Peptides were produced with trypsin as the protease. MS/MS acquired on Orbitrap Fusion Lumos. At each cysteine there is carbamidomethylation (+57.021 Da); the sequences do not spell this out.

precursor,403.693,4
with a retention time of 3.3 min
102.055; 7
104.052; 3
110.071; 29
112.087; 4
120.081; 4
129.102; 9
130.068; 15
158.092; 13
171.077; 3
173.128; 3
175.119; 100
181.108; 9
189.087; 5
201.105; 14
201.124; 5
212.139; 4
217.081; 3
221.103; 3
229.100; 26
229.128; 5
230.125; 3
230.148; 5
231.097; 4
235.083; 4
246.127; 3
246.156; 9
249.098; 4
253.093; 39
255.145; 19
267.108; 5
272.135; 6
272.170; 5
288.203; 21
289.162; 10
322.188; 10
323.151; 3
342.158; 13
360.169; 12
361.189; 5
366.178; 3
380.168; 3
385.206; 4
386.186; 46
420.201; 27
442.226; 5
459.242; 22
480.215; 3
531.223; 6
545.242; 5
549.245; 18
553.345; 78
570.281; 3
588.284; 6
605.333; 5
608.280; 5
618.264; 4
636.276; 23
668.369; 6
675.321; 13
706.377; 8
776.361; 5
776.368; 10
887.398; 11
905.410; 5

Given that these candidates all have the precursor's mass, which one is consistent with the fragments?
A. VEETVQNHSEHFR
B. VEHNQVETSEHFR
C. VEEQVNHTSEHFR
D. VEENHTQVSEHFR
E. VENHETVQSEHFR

Candidate B. Matches among the b and y ions: 6 for A, 11 for B, 7 for C, 6 for D and 7 for E.

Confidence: confident
Peak annotations: immonium E at 102.055, immonium H at 110.071, immonium R-NH3 at 112.087, immonium F at 120.081, y1-NH3 at 158.092, y1 at 175.119, a2 at 201.124, y3^2 at 230.125, y2 at 322.188, b3 at 366.178, y6-NH3^2 at 380.168, y3-NH3 at 442.226, y3 at 459.242, b4 at 480.215, y4-H2O at 570.281, y4 at 588.284, b5 at 608.280, y5 at 675.321, y6 at 776.368, y7-H2O at 887.398, y7 at 905.410